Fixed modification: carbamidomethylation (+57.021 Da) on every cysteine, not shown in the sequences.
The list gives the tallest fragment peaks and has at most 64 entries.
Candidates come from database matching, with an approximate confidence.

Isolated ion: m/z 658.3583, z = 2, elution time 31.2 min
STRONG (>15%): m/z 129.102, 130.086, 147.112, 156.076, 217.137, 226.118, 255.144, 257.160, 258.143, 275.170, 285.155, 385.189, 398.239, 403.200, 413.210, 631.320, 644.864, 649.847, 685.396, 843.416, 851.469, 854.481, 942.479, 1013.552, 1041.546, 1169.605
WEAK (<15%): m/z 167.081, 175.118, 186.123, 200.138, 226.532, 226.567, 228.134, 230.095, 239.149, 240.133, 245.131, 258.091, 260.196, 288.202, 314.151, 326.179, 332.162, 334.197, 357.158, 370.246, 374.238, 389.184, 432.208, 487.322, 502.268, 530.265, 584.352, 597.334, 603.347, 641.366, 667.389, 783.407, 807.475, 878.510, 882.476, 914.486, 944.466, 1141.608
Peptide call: RLNLSTPCVQK (confidence 0.99)
Elemental formula: C55H98N18O17S; Calculated monoisotopic mass: 1314.7078 Da; Error: -4.4 ppm; Bond coverage: 5 of 10; Protein match: Response regulator consisting of a CheY-like receiver domain and a Fis-type HTH domain protein (Ferpe_0854, H9UBS6); Taxon: Fervidobacterium pennivorans; Precursor neutral mass: 1314.702 Da
Peaks accounted for: 129.10 y_1-H2O, 130.09 y_1-NH3, 147.11 y_1, 257.16 y_2-H2O, 258.14 y_2-NH3, 275.17 y_2, 334.20 b_6-H2O^2, 357.16 internal PCV, 374.24 y_3, 584.35 b_5, 631.32 y_5, 649.85 precursor-NH3^2, 667.39 b_6-H2O, 685.40 b_6, 914.49 a_8, 942.48 b_8, 1013.55 a_9, 1041.55 b_9, 1141.61 y_10-H2O, 1169.61 b_10

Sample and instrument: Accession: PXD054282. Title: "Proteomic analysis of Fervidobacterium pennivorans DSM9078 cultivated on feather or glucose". Sample species: Fervidobacterium pennivorans DSM 9078. Enzyme used for proteolysis: trypsin. Spectra from Orbitrap Exploris 480.